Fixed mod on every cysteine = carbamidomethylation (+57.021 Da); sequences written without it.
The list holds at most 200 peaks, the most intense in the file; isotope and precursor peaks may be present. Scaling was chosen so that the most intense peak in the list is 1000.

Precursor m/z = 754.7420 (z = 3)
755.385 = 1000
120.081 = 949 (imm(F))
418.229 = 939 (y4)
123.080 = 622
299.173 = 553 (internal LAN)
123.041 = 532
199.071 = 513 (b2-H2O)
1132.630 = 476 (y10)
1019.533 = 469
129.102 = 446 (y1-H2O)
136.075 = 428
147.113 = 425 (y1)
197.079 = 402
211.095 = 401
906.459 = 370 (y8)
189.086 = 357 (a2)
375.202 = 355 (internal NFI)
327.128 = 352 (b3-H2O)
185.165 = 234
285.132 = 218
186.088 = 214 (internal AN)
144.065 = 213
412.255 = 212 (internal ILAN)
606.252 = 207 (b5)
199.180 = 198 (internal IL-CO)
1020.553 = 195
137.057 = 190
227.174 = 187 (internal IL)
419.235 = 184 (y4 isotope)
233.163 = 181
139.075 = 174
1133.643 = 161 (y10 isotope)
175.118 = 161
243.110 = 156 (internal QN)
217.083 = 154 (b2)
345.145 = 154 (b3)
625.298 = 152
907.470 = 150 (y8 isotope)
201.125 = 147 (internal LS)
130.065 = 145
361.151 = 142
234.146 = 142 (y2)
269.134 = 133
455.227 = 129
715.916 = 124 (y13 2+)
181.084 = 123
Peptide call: DTQNFILANIILSCLKPSSK
Conf.: very likely
Molecular formula: C100H168N26O31S | Calculated mass: 2261.2090 Da | Precursor mass error: -2.1 ppm | Intensity explained: 57% | Bonds covered: 9 of 19 | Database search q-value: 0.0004 | Order taken from the database: D1-T2, N4-F5, A8-I10, S13-K16, P17-S18

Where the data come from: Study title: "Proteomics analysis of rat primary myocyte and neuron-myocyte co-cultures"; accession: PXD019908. Origin (species): Rattus norvegicus. Cleavage enzyme: trypsin. Tandem mass spectra were obtained on Q Exactive.